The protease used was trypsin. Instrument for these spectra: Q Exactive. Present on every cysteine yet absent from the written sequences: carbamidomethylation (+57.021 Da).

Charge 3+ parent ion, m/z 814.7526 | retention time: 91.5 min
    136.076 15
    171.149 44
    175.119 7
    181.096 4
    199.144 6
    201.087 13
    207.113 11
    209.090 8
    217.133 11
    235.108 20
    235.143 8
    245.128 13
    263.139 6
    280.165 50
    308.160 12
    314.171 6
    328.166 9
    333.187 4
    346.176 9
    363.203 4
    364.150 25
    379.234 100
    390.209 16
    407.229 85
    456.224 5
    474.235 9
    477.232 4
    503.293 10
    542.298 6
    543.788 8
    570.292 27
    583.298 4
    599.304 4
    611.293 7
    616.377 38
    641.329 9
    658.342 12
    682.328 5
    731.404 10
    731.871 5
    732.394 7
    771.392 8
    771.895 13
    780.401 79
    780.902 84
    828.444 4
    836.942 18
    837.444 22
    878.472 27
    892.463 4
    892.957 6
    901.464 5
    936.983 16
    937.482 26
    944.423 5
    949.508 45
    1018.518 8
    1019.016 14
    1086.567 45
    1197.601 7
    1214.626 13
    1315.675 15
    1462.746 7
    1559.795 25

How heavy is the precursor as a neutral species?
It comes to 2441.236 Da, via (m/z − 1.00728) × 3.

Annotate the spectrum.
136.076 imm Y; 171.149 int. VV-28; 175.119 y(1); 181.096 a(2); 199.144 int. VV; 201.087 int. AE; 207.113 int. YA-28; 209.090 b(2); 217.133 int. PF-28; 235.108 int. YA; 235.143 int. VY-28; 245.128 int. PF; 263.139 int. VY; 280.165 a(3); 308.160 b(3); 314.171 int. AEL; 328.166 int. PFT-18; 333.187 y(3); 346.176 int. PFT; 364.150 int. YAE; 379.234 a(4); 390.209 y(4); 407.229 b(4); 474.235 int. PFTQ; 477.232 int. YAEL; 503.293 y(5); 542.298 a(5); 543.788 y(10)^2; 570.292 b(5); 599.304 y(11)-17^2; 611.293 int. PFTQH; 616.377 y(6); 641.329 b(6); 658.342 y(12)^2; 682.328 int. PFTQHA; 731.404 y(7); 731.871 y(13)^2; 771.392 y(14)-18^2; 771.895 y(14)-17^2; 780.401 y(14)^2; 780.902 y(14)^2 M+1; 836.942 y(15)^2; 837.444 y(15)^2 M+1; 878.472 y(8); 892.463 y(16)-18^2; 892.957 y(16)-17^2; 901.464 y(16)^2; 936.983 y(17)^2; 937.482 y(17)^2 M+1; 949.508 y(9); 1018.518 y(18)^2; 1019.016 y(18)^2 M+1; 1086.567 y(10); 1197.601 y(11)-17; 1214.626 y(11); 1315.675 y(12); 1462.746 y(13); 1559.795 y(14)

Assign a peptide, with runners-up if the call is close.
1) [-17.0265]-QPVVYAELPFTQHAFDLLGSAR (0.99)

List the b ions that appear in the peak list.
b2, b3, b4, b5 and b6.

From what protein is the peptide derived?
Probable carboxylic ester hydrolase LipM (lipM, Q50681), residues 378 to 399.